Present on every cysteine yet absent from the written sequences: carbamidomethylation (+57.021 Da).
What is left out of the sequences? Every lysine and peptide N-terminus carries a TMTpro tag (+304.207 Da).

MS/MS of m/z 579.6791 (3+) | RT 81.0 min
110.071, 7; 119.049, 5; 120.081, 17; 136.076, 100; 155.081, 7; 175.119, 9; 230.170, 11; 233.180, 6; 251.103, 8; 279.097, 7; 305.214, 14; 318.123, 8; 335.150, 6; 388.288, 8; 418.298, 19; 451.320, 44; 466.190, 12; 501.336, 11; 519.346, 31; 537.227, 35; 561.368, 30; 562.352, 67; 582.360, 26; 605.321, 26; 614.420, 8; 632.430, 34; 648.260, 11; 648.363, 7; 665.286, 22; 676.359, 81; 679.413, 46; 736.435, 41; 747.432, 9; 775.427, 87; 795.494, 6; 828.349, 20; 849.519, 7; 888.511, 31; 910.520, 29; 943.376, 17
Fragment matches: 155.081 = int. GP; 305.214 = whole tag; 451.320 = y1; 582.360 = y2; 605.321 = b3; 648.363 = a4; 676.359 = b4; 679.413 = y3; 736.435 = y4; 747.432 = a5; 775.427 = b5; 849.519 = y5; 888.511 = b6
Matches:
#1 DQGAVLLGPMK, almost certain, 99%
Chemical formula: C65[13C]14H135N15[15N]4O21S; Theoretical neutral mass: 1736.0152 Da; Share of listed intensity explained: 44%; Protein's organism: Rattus norvegicus; Neutral mass: 1736.015 Da
Looks chimeric with: ITLYDYQAMCR, 3+, precursor 579.96. Ions: 175.119 = y1; 335.150 = y2; 466.190 = y3; 519.346 = b2; 537.227 = y4; 632.430 = b3; 665.286 = y5; 795.494 = b4; 828.349 = y6; 910.520 = b5; 943.376 = y7

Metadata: The biological source of the sample is Rattus norvegicus. Recorded for this sample: material: hippocampus; time: young adult (8 weeks old at start); tmt mix: ethanol gavage and water gavage rats; fraction: 9. Peptides were generated by digestion with trypsin. These spectra were measured on Q Exactive HF.